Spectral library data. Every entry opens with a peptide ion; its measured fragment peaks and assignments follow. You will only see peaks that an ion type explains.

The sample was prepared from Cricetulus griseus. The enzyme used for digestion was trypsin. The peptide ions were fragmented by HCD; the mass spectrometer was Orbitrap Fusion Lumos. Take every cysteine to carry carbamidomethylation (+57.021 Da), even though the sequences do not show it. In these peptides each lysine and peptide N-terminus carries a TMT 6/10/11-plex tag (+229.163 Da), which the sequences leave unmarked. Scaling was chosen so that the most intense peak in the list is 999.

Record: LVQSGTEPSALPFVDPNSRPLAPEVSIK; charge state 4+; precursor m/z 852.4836
120.08 / 101 = immonium F, 167.08 / 135 = int PS-H2O, 185.09 / 50 = int PS, 217.13 / 144 = int PF-CO, 227.10 / 44 = int EP, 230.17 / 450 = cleaved tag,
238.12 / 145 = int PSA-H2O, 245.13 / 126 = int PF, 256.13 / 100 = int PSA, 315.26 / 71 = a(1), 343.26 / 183 = b(1), 376.28 / 330 = y(1),
442.32 / 129 = b(2), 455.24 / 44 = int PNSR, 459.22 / 65 = int PFVD, 489.36 / 106 = y(2), 570.38 / 193 = b(3), 576.39 / 112 = y(3),
657.41 / 84 = b(4), 675.46 / 72 = y(4), 714.44 / 126 = b(5), 787.49 / 52 = a(6), 797.47 / 109 = b(6)-H2O, 809.98 / 42 = y(13)-H2O^2+,
815.48 / 200 = b(6), 818.98 / 999 = y(13)^2+, 876.50 / 61 = y(14)^2+, 901.56 / 147 = y(6), 916.53 / 102 = a(7), 926.03 / 58 = y(15)^2+,
926.52 / 103 = b(7)-H2O, 944.53 / 571 = b(7), 972.60 / 35 = y(7), 999.57 / 53 = y(16)^2+, 1048.09 / 396 = y(17)^2+, 1110.60 / 35 = b(9)-H2O,
1128.61 / 67 = b(9), 1171.66 / 46 = a(10), 1181.64 / 43 = b(10)-H2O, 1182.73 / 109 = y(9), 1199.65 / 155 = b(10), 1312.73 / 64 = b(11)
Confidence: very high, 99%

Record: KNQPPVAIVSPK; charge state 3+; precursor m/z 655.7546
230.17 / 685 = cleaved tag, 237.17 / 73 = y(2)^2+, 268.17 / 72 = int PVA, 294.18 / 65 = int PPV, 351.24 / 140 = b(2)^2+, 365.22 / 125 = int PPVA,
376.28 / 454 = y(1), 415.27 / 999 = b(3)^2+, 463.79 / 394 = b(4)^2+, 473.33 / 974 = y(2), 478.30 / 68 = int PPVAI, 512.32 / 54 = b(5)^2+,
542.35 / 39 = y(3)-H2O, 553.34 / 78 = b(6)-NH3^2+, 560.36 / 536 = y(3), 561.86 / 492 = b(6)^2+, 568.87 / 83 = y(9)^2+, 577.37 / 46 = int PPVAIV,
587.43 / 110 = b(1), 588.86 / 83 = b(7)-NH3^2+, 597.37 / 579 = b(7)^2+, 623.89 / 360 = y(10)-H2O^2+, 653.92 / 139 = b(8)^2+, 659.43 / 376 = y(4),
701.47 / 181 = b(2), 772.51 / 143 = y(5), 801.53 / 170 = a(3), 829.53 / 330 = b(3), 843.55 / 195 = y(6), 1039.67 / 68 = y(8),
1094.71 / 38 = a(6), 1122.70 / 52 = b(6), 1136.72 / 84 = y(9), 1193.74 / 75 = b(7), 1306.83 / 38 = b(8)
Confidence: very high, 99%

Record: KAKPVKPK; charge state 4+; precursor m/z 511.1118
230.17 / 999 = cleaved tag, 294.22 / 65 = b(1)^2+, 376.28 / 155 = y(1), 415.80 / 61 = y(3)^2+, 473.33 / 749 = y(2), 508.36 / 298 = b(3)^2+,
513.86 / 385 = y(5)^2+, 523.71 / 121 = b(6)^3+, 524.04 / 142 = b(6)^3+ iso1, 587.43 / 171 = b(1), 606.42 / 115 = b(5)^2+, 658.46 / 58 = b(2),
692.49 / 135 = y(6)^2+, 728.00 / 122 = y(7)^2+, 1026.71 / 225 = y(5)
Confidence: very high, 99%

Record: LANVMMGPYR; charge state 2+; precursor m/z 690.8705
136.08 / 48 = immonium Y, 155.08 / 70 = int GP, 158.09 / 52 = y(1)-NH3, 175.12 / 233 = y(1), 230.17 / 999 = cleaved tag, 233.13 / 132 = int PY-CO,
261.12 / 60 = int PY, 285.16 / 55 = int ANV, 315.26 / 237 = a(1), 318.15 / 48 = int GPY, 320.11 / 32 = int MMG, 321.16 / 77 = y(2)-NH3,
343.25 / 325 = b(1), 386.30 / 54 = a(2), 414.29 / 190 = b(2), 418.21 / 215 = y(3)-NH3, 435.23 / 39 = y(3), 475.23 / 271 = y(4)-NH3,
492.26 / 119 = y(4), 500.34 / 46 = a(3), 528.33 / 376 = b(3), 599.41 / 159 = a(4), 606.27 / 93 = y(5)-NH3, 623.30 / 66 = y(5),
627.40 / 533 = b(4), 682.36 / 63 = p-NH3^2+, 730.45 / 59 = a(5), 737.31 / 45 = y(6)-NH3, 754.34 / 106 = y(6), 758.44 / 463 = b(5),
853.41 / 97 = y(7), 889.48 / 181 = b(6), 946.51 / 334 = b(7), 950.42 / 39 = y(8)-NH3, 967.45 / 178 = y(8), 1038.49 / 503 = y(9)
Confidence: very high, 99%

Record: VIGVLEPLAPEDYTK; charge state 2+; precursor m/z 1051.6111
136.08 / 95 = immonium Y, 230.17 / 999 = cleaved tag, 282.18 / 37 = int PLA, 301.24 / 251 = a(1), 329.24 / 313 = b(1), 340.19 / 69 = int LEP,
342.13 / 57 = int PED, 376.28 / 241 = y(1), 442.32 / 141 = b(2), 453.27 / 34 = int LEPL, 477.32 / 110 = y(2), 499.34 / 270 = b(3),
570.42 / 100 = a(4), 598.41 / 241 = b(4), 640.39 / 169 = y(3), 711.50 / 134 = b(5), 755.41 / 55 = y(4), 840.54 / 121 = b(6),
981.51 / 165 = y(6), 1262.68 / 61 = y(9)
Confidence: very high, 99%